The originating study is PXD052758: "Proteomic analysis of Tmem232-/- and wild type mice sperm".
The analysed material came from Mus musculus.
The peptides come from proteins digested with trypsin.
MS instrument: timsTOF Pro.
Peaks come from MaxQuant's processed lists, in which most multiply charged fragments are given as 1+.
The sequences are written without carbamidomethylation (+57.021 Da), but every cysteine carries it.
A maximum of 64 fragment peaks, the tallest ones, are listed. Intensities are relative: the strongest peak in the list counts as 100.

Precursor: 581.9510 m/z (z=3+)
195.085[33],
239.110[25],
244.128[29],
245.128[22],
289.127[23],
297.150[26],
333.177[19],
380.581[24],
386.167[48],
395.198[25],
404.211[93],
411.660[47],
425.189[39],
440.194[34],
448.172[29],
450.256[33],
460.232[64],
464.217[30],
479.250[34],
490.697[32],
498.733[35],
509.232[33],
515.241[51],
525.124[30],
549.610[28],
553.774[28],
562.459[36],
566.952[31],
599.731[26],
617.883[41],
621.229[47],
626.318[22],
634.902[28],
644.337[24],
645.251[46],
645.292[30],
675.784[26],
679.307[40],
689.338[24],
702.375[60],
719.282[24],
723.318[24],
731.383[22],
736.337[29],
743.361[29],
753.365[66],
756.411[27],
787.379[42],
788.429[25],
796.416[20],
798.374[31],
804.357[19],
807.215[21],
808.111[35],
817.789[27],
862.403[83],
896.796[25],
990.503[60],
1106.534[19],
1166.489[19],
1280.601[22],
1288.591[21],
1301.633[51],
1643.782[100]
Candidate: THWTLDKCGIQADAK
Match confidence: 0.99
Competing matches: none
Elemental formula: C75H118N22O24S; Share of listed intensity explained: 28%; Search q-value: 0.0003; From protein: Fermitin family homolog 2 (Fermt2, Q8CIB5); Protein positions: 75-89; Neutral mass: 1742.831 Da; Residues whose order the peaks leave open: T1-H2, T4-D6, G9-Q11, D13-K15
Ions assigned:
b2	239.110
y3	333.177
int QADA	386.167
y4	404.211
b3	425.189
y5-NH3	515.241
y7	702.375
b6-H2O	736.337
y13++	753.365
y8	862.403
y9	990.503
y12-H2O	1301.633